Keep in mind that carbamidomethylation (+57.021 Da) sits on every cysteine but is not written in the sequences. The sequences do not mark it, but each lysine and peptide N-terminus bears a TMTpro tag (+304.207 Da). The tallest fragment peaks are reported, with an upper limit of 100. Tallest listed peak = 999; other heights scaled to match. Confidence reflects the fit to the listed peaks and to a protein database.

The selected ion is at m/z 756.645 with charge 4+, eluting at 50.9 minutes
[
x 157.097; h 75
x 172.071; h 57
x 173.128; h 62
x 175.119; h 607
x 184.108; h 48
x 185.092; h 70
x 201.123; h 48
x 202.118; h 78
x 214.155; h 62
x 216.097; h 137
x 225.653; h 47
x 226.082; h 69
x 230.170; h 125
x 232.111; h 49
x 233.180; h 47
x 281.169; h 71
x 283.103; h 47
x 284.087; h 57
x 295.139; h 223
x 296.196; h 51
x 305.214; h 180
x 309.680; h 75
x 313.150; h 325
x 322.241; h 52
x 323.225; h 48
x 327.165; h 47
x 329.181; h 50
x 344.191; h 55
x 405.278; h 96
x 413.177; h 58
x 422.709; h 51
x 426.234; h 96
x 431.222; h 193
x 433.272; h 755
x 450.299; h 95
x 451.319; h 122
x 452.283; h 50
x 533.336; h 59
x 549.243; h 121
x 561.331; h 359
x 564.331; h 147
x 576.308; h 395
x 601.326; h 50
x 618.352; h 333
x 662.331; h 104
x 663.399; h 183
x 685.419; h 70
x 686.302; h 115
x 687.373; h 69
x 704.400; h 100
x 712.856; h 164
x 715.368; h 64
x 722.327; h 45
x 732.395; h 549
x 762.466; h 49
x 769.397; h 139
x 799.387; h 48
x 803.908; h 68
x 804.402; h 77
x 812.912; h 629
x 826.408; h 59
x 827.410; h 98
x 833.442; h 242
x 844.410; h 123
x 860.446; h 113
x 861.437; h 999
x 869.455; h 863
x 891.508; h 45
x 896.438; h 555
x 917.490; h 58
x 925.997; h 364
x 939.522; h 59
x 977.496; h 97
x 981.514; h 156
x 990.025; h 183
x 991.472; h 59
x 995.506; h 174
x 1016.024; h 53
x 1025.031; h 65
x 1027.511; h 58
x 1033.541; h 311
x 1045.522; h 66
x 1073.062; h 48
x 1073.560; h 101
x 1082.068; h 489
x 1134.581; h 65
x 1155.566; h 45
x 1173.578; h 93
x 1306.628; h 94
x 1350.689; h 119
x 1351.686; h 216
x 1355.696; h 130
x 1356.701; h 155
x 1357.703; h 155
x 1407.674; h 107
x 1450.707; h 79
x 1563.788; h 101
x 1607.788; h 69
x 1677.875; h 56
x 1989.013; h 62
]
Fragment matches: 157.097 is int PS-CO | 172.071 is int GN | 173.128 is int LS-CO | 175.119 is y1 | 185.092 is int PS | 201.123 is int LS | 216.097 is int SQ | 295.139 is int PSQ-H2O | 305.214 is whole tag | 313.150 is int PSQ | 329.181 is int SQI | 405.278 is a1 | 426.234 is int PSQI | 433.272 is b1 | 533.336 is a2 | 549.243 is y4 | 561.331 is b2 | 576.308 is y9++ | 601.326 is b3-NH3 | 618.352 is b3 | 662.331 is y11++ | 686.302 is y5 | 704.400 is a4 | 712.856 is y12++ | 715.368 is b4-NH3 | 722.327 is int PLHCVD | 732.395 is b4 | 769.397 is y13++ | 799.387 is y6 | 803.908 is y14-H2O++ | 804.402 is y14-NH3++ | 812.912 is y14++ | 833.442 is a5 | 844.410 is b5-NH3 | 860.446 is y15-H2O++ | 861.437 is b5 | 869.455 is y15++ | 896.438 is y7 | 917.490 is y16-NH3++ | 925.997 is y16++ | 977.496 is y8-H2O | 981.514 is y17-NH3++ | 990.025 is y17++ | 995.506 is y8 | 1025.031 is y18-NH3++ | 1027.511 is b7-H2O | 1033.541 is y18++ | 1045.522 is b7 | 1073.062 is y19-H2O++ | 1073.560 is y19-NH3++ | 1082.068 is y19++ | 1134.581 is y9-NH3 | 1155.566 is b8-H2O | 1173.578 is b8 | 1306.628 is y11-NH3 | 1407.674 is y12-NH3 | 1607.788 is y14-NH3
Assignment: QQGNEPSQILSLTGDRVPLHCVDR [almost certain]
Molecular formula: C121[13C]7H212N38[15N]2O42S; Intensity explained: 77%; Protein's organism: Homo sapiens; Precursor neutral mass: 3022.551 Da; Order not shown by the fragments: G14-D15, C21-D23

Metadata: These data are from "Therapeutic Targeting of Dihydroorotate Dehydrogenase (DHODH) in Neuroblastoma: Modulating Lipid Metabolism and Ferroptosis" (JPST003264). The sample was taken from Homo sapiens. Experimental condition: strain: SK-N-BE(2)C; material: cells; medium: DMEM with 10% fetal bovine serum; mixed conditions: Regorafenib vs DMSO vehicle, DHODH shRNA knockdown vs LacZ control; fraction: fraction 7. Digestion of the proteins employed trypsin. The mass spectrometer used was Orbitrap Fusion Lumos, with HCD as the fragmentation method.